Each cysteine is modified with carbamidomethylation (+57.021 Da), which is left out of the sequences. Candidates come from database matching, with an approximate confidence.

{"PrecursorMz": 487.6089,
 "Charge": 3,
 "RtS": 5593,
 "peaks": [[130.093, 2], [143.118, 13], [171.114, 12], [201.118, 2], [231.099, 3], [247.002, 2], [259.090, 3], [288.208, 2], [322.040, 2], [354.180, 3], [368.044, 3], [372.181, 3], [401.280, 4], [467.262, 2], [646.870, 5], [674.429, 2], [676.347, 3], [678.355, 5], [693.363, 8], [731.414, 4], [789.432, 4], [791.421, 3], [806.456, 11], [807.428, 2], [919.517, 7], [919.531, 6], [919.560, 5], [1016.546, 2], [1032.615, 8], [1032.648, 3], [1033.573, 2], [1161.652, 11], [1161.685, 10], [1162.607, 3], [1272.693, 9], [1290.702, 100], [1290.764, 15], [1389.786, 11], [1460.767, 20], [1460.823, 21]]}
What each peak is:
* 693.363 = y5
* 806.456 = y6
* 919.531 = y7
* 1032.615 = y8
* 1161.652 = y9
* 1290.702 = y10
* 1389.786 = y11
* 171.114 = b2
* 676.347 = y5-NH3
* 789.432 = y6-NH3
* 1272.693 = y10-H2O
* 143.118 = a2
* 231.099 = int. EE-CO
* 259.090 = int. EE
Best candidate: AVEELLLNRFEK (0.99)
Chemical formula: C66H109N17O20 | Mass error: +1.0 ppm | Share of listed intensity explained: 60% | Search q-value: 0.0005 | Protein's organism: Fasciola hepatica | Observed mass: 1459.805 Da | Order not fixed by the main ion series: N8-K12

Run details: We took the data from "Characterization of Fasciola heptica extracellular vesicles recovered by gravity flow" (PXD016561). Organism of origin: Fasciola hepatica. Extracellular vesicles from 5 h adult worm excretory-secretory culture, concentrated by gravity flow dialysis (1000 kDa) and 0.2 µm filtered; in-solution trypsin digestion, C18 stage tip, nanoLC-ESI-MS/MS on Orbitrap Fusion, Mascot/Scaffold search. Conditions of this sample: material: extracellular vesicles from excretory-secretory products; time: adult stage, 5 h culture; extract: gravity flow dialysis isolation. The digesting enzyme was trypsin.